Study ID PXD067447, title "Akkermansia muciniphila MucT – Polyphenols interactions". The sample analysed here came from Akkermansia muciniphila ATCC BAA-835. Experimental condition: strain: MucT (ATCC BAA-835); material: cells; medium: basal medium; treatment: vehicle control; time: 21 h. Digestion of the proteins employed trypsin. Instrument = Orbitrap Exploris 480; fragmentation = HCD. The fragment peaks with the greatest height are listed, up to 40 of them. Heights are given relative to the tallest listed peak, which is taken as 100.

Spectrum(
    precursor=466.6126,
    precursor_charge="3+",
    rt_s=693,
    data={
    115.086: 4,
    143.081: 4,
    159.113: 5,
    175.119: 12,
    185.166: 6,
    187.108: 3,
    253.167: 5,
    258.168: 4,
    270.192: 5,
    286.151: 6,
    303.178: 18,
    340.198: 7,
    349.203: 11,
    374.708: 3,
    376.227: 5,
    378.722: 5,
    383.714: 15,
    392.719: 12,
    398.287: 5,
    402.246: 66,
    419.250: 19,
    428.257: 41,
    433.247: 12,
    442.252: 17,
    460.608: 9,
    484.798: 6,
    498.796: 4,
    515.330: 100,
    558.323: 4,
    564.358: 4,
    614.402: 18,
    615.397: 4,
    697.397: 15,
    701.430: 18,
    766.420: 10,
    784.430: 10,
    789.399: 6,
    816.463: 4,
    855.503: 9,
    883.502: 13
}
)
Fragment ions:
internal SV-CO: 159.11
y(1)+: 175.12
internal SV: 187.11
b(2)-NH3+: 253.17
y(4)++: 258.17
b(2)+: 270.19
y(2)-NH3+: 286.15
y(2)+: 303.18
b(6)-H2O++: 340.20
b(6)++: 349.20
b(7)-H2O++: 383.71
b(7)++: 392.72
b(3)+: 398.29
y(3)+: 402.25
b(8)-H2O++: 433.25
b(8)++: 442.25
parent-H2O+++: 460.61
b(9)++: 498.80
y(4)+: 515.33
b(5)-H2O+: 564.36
y(5)+: 614.40
b(6)+: 697.40
y(6)+: 701.43
b(7)-H2O+: 766.42
b(7)+: 784.43
y(7)+: 816.46
a(8)+: 855.50
b(8)+: 883.50
Call: LRKPSDSVIVQR (near certain)
Modifications: none | Elemental formula: C60H108N20O18 | Theoretical neutral mass: 1396.8150 Da | Precursor mass error: +0.7 ppm | Share of listed intensity explained: 80% | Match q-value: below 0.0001 | Source protein: Large ribosomal subunit protein uL2 (rplB, B2UMT7) | Location: 263-274